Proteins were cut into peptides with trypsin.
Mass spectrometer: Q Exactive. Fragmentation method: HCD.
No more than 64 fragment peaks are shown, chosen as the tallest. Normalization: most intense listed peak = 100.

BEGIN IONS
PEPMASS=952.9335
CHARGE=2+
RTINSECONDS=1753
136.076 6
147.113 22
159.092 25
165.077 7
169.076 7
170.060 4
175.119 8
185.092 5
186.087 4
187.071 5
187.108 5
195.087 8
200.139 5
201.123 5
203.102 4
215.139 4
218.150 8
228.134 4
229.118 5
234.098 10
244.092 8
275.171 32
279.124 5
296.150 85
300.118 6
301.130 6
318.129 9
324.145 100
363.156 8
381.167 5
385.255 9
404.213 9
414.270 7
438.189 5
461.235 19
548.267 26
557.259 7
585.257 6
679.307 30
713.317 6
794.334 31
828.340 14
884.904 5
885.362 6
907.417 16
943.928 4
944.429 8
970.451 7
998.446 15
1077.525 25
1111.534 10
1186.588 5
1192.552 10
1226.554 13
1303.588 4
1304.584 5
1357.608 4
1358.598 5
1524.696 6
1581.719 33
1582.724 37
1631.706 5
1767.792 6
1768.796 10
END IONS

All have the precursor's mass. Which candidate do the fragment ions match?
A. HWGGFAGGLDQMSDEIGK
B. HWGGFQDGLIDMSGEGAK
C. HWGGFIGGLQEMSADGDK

Choice B (HWGGFQDGLIDMSGEGAK). Matching the b and y ions to the spectrum gives 12 for A, 25 for B and 8 for C.

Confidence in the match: very high
Annotation:
- 147.113: y(1)
- 159.092: Imm-W
- 187.071: int GE
- 200.139: y(2)-H2O
- 201.123: y(2)-NH3
- 218.150: y(2)
- 229.118: int ID
- 244.092: int QD
- 275.171: y(3)
- 296.150: a(2)
- 301.130: int WGG
- 324.145: b(2)
- 363.156: b(3)-H2O
- 381.167: b(3)
- 404.213: y(4)
- 438.189: b(4)
- 461.235: y(5)
- 548.267: y(6)
- 557.259: a(5)
- 585.257: b(5)
- 679.307: y(7)
- 713.317: b(6)
- 794.334: y(8)
- 828.340: b(7)
- 885.362: b(8)
- 907.417: y(9)
- 943.928: precursor-H2O^2
- 944.429: precursor-H2O^2 M+1
- 970.451: a(9)
- 998.446: b(9)
- 1077.525: y(11)
- 1111.534: b(10)
- 1192.552: y(12)
- 1226.554: b(11)
- 1303.588: y(13)-NH3
- 1304.584: y(13)-NH3 M+1
- 1357.608: b(12)
- 1524.696: y(15)
- 1581.719: y(16)
- 1582.724: y(16) M+1
- 1767.792: y(17)
- 1768.796: y(17) M+1